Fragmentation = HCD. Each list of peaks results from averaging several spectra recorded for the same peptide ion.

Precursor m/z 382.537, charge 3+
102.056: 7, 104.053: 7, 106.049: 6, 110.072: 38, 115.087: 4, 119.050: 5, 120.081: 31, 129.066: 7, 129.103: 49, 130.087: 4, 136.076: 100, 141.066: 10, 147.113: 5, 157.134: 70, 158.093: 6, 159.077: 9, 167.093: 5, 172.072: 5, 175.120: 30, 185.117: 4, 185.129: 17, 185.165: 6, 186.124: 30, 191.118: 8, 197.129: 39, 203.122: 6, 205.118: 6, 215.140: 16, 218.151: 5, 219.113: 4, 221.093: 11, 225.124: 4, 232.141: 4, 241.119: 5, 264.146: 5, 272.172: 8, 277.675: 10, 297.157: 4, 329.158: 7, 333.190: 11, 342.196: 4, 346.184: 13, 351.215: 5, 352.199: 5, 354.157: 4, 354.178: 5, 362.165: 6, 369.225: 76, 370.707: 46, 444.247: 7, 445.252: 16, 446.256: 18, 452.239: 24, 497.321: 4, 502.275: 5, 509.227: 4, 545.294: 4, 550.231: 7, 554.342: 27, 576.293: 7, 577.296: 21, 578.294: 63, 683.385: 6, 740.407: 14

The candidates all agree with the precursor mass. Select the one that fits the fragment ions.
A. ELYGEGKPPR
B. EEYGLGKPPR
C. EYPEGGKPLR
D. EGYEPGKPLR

A, that is, ELYGEGKPPR.

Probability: 99%
Ions assigned:
102.06,a1+
136.08,immonium Y
158.09,y1-NH3+
175.12,y1+
185.12,y3++
186.12,int(GK)
215.14,a2+
221.09,int(YG)
225.12,b2-H2O+
272.17,y2+
277.68,y5++
333.19,y6-H2O++
342.20,y6++
351.22,y3-H2O+
352.20,y3-NH3+
369.23,y3+
370.71,y7++
452.24,y8++
497.32,y4+
554.34,y5+
683.39,y6+
740.41,y7+